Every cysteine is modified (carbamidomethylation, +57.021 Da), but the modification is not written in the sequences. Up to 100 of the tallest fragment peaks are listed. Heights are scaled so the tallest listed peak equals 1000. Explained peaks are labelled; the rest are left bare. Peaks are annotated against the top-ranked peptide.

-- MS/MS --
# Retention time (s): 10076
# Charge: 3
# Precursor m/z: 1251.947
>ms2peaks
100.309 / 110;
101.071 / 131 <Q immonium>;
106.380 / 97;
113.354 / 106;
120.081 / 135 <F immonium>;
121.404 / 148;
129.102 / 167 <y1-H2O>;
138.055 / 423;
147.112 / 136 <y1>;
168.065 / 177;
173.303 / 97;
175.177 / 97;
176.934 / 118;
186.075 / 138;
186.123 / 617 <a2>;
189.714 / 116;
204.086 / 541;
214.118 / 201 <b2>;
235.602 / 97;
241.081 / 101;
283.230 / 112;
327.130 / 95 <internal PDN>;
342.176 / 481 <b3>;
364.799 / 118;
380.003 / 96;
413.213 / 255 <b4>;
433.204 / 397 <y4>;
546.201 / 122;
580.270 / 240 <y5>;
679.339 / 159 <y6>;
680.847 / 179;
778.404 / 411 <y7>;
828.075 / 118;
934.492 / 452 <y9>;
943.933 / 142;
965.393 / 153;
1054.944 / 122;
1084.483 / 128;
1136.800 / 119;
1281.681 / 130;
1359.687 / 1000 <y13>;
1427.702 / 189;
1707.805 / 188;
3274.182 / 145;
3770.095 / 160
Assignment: NVQAEEMVEFSSGLKGMSLNLEPDNVGVVVFGNDK selected as M+1 (fairly high)
Modified residues: none
Calculated monoisotopic mass: 3751.8073 Da
Intensity explained: 52%
Bond coverage: 10 of 34
Protein's organism: Homo sapiens
Neutral mass: 3752.819 Da (M+1 peak)

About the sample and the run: Sample from Homo sapiens. Sample conditions: method: strong cation exchange fractionation; extract: strong cation exchange peptide fraction; fraction: SCX fraction 2. Protease: trypsin. Acquired with HCD fragmentation.